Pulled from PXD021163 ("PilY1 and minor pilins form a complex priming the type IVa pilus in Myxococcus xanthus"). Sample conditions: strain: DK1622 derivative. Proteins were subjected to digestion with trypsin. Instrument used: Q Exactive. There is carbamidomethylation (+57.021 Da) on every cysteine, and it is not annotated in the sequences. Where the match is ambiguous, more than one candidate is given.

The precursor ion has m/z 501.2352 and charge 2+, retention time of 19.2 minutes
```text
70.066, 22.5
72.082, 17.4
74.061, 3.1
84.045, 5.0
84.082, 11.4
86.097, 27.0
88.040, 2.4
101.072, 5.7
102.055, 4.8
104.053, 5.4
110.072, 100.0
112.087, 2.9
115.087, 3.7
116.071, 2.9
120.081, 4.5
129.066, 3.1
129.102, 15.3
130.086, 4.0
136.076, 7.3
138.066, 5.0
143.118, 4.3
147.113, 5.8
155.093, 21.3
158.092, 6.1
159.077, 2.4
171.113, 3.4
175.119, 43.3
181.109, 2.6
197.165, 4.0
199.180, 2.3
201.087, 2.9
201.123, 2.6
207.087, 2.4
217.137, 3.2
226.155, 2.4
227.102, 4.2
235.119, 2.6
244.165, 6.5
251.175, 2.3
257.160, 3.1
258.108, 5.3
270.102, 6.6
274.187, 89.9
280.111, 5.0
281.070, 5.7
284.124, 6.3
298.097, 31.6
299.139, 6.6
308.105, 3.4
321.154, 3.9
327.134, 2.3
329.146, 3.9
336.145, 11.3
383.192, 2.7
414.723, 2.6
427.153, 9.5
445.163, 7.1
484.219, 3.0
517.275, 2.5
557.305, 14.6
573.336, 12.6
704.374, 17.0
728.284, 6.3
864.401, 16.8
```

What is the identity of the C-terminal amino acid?
The residue is arginine (R).

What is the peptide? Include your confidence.
#1 HCFPADVR (confidence 99%)

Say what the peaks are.
175.12 = y1 | 274.19 = y2 | 557.31 = y5 | 704.37 = y6 | 864.40 = y7 | 298.10 = b2 | 445.16 = b3 | 728.28 = b6 | 158.09 = y1-NH3 | 257.16 = y2-NH3 | 427.15 = b3-H2O | 270.10 = a2 | 280.11 = CF-CO internal | 284.12 = PAD internal | 308.11 = CF internal | 383.19 = PADV internal | 70.07 = immonium P | 72.08 = immonium V | 88.04 = immonium D | 110.07 = immonium H | 112.09 = immonium R-NH3 | 120.08 = immonium F

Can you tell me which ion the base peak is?
You are looking at immonium H at m/z 110.072, which corresponds to the immonium ion of histidine.